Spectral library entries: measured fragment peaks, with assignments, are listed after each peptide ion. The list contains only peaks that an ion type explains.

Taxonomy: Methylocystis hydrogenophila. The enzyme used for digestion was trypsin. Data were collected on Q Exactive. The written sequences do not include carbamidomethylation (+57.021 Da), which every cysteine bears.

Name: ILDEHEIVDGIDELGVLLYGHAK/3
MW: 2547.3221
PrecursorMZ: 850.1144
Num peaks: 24
199.181 11 a2
245.077 24 internal DE
355.209 10 y3
358.159 11 internal LDE
401.165 13 internal DGID
412.230 21 y4
575.295 36 y5
608.304 9 b5
675.336 11 b12++
675.835 11 b12++ iso1
688.378 39 y6
737.348 25 b6
739.855 15 b13++
801.462 67 y7
824.906 9 b15++
900.530 20 y8
949.501 49 b8
957.551 100 y9
1070.640 20 y10
1121.548 29 b10
1234.633 14 b11
1314.708 11 y12
1349.648 14 b12
1478.703 26 b13
Probability: 0.99

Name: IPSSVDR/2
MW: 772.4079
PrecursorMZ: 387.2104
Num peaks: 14
72.080 6 immonium V
86.095 52 immonium L/I
157.095 6 internal PS-CO
157.107 8 y1-H2O
175.119 22 y1
183.149 7 a2
185.092 6 internal PS
211.144 4 b2
321.665 3 y6-H2O++
330.669 100 y6++
389.216 2 y3
476.246 13 y4
563.278 34 y5
660.331 22 y6
Probability: 0.99

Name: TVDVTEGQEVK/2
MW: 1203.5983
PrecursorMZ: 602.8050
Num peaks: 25
84.045 2 immonium E-H2O
84.081 4 immonium K-NH3
101.071 7 immonium Q
129.102 7 y1-H2O
130.086 2 y1-NH3
147.113 5 y1
173.129 100 a2
187.108 8 internal VD-CO
201.123 28 b2
215.103 4 internal VD
246.181 3 y2
298.140 2 b3-H2O
315.131 2 internal EGQ
316.150 25 b3
375.225 3 y3
387.227 3 a4
415.217 2 b4
416.176 2 internal TEGQ
560.305 9 y5
689.347 8 y6
790.395 25 y7
889.463 10 y8
986.478 2 y9-H2O
987.471 3 y9-NH3
1004.489 51 y9
Probability: 0.99